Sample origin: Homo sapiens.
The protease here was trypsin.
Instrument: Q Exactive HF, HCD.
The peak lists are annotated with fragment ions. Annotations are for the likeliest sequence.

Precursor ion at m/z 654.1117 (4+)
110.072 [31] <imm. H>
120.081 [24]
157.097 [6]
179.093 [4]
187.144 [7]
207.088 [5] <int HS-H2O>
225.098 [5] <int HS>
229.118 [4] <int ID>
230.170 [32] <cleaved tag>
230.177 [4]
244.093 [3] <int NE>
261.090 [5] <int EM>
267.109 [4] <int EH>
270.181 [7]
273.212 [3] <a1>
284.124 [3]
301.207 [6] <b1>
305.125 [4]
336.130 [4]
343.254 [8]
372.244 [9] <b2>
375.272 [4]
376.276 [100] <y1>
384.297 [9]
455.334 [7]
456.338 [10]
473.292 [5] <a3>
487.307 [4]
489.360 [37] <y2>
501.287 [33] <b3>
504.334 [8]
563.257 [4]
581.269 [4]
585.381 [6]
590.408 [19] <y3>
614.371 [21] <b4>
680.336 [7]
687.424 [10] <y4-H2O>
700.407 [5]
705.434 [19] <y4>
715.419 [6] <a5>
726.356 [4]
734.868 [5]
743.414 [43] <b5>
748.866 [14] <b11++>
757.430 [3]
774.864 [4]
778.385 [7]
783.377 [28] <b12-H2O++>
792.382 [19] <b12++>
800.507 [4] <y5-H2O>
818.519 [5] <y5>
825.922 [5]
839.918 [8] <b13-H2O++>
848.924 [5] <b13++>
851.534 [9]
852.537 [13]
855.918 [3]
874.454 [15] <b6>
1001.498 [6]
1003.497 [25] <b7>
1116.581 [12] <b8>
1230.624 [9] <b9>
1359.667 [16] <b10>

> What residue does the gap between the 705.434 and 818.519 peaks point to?
The gap is 113.085, which matches leucine or isoleucine (L/I), residue mass 113.084.

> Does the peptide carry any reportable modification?
The answer is yes: a TMT 6/10/11-plex tag on the N-terminus and a TMT 6/10/11-plex tag on K19.

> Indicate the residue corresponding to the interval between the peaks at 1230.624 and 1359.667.
The difference is 129.043, which corresponds to glutamate (E), residue mass 129.043.

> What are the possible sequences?
[+229.1629]-AAELEMELNEHSLVIDTLK[+229.1629] (prob. 99%)